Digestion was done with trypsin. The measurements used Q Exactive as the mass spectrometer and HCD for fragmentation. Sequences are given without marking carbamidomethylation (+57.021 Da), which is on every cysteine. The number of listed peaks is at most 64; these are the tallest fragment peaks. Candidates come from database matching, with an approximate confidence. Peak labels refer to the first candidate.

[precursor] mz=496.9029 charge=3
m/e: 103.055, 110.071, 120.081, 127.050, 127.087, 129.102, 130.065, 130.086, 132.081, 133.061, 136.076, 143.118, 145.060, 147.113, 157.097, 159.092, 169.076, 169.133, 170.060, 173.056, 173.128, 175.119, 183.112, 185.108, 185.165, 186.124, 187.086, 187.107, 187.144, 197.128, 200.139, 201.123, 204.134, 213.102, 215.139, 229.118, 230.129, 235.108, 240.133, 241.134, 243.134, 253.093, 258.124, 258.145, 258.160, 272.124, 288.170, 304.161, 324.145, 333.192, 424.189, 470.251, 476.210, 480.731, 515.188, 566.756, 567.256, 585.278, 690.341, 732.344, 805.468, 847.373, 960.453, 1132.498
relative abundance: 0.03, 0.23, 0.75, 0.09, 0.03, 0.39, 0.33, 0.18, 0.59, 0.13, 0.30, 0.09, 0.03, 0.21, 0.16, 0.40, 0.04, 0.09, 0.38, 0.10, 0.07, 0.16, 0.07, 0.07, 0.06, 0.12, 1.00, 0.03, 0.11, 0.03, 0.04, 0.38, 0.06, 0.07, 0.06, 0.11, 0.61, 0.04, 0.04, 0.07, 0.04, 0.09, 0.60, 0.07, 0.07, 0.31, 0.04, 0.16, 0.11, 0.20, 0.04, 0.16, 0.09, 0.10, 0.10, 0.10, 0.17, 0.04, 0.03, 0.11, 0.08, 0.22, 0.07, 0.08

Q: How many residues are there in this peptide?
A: Length: 12 residues.

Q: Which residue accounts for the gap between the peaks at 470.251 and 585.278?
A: That is a gap of 115.027, so it matches aspartate (D) (residue mass 115.027).

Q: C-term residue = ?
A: K, lysine.

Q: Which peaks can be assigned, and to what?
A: imm. H (110.071); imm. F (120.081); y_1-H2O+ (129.102); y_1-NH3+ (130.086); y_1+ (147.113); imm. W (159.092); a_2+ (230.129); b_2+ (258.124); VGD internal (272.124); y_2+ (333.192); y_6++ (424.189); y_3+ (470.251); y_7++ (480.731); DFDH internal (515.188); y_9++ (566.756); y_4+ (585.278); y_5+ (732.344); y_6+ (847.373); y_7+ (960.453); y_9+ (1132.498)

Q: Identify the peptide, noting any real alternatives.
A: AWVGDIDFDHWK
Posterior probability: 0.98

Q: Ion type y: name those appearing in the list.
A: y1, y2, y3, y4, y5, y6, y7 and y9.

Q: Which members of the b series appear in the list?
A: b2.